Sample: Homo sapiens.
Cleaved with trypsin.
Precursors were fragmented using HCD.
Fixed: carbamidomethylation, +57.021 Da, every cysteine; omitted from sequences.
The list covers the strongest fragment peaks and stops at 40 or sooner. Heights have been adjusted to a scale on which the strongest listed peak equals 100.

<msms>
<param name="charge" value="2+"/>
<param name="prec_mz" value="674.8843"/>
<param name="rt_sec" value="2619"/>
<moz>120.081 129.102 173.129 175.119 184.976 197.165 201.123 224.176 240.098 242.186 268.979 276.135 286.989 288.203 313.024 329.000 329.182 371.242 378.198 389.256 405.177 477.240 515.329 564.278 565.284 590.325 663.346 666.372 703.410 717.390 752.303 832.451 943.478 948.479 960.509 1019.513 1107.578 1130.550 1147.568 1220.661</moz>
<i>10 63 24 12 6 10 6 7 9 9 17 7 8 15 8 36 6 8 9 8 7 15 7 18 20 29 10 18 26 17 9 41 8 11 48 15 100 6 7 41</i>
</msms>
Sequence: KLFQEILNTSR
Conf.: 99%
Modifications: none
Molecular formula: C60H101N17O18
Error: +2.2 ppm
Bonds covered: 8 of 10
Species: Homo sapiens
Measured neutral mass: 1347.754 Da
Peak annotations: imm(F) 120.08 | y1+ 175.12 | b2-H2O+ 224.18 | b2+ 242.19 | int(FQ) 276.14 | int(LNT) 329.18 | b3-H2O+ 371.24 | b3+ 389.26 | int(FQE) 405.18 | y4+ 477.24 | y5+ 590.33 | p-NH3++ 666.37 | y6+ 703.41 | y7+ 832.45 | y8-NH3+ 943.48 | y8+ 960.51 | y9+ 1107.58 | y10+ 1220.66